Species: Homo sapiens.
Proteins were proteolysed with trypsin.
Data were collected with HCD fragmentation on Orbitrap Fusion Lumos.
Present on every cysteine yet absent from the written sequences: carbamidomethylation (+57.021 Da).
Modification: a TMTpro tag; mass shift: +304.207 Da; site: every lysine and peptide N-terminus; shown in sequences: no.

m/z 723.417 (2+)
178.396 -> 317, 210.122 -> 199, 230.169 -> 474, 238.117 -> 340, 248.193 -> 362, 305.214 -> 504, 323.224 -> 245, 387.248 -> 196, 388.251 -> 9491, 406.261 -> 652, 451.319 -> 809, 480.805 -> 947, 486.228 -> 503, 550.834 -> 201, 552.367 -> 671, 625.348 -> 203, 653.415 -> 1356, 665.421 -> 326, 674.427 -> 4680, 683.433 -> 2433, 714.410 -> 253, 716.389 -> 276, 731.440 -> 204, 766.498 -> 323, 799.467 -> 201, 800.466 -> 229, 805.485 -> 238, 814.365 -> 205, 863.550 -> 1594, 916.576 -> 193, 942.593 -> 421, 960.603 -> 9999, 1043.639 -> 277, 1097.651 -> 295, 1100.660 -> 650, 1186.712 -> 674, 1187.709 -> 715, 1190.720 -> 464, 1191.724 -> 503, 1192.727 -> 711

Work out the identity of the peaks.
451.319 is y1 +K; 552.367 is y2 +T; 653.415 is y3 +T; 766.498 is y4 +I; 863.550 is y5 +P; 960.603 is y6 +P; 480.805 is y6^2; 486.228 is b1 +T(ph); 942.593 is y6-H2O; 674.427 is precursor-H3PO4^2; 714.410 is precursor-H2O^2; 305.214 is tag ion

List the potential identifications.
T(ph)PPITTK (99%)

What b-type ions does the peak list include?
b1.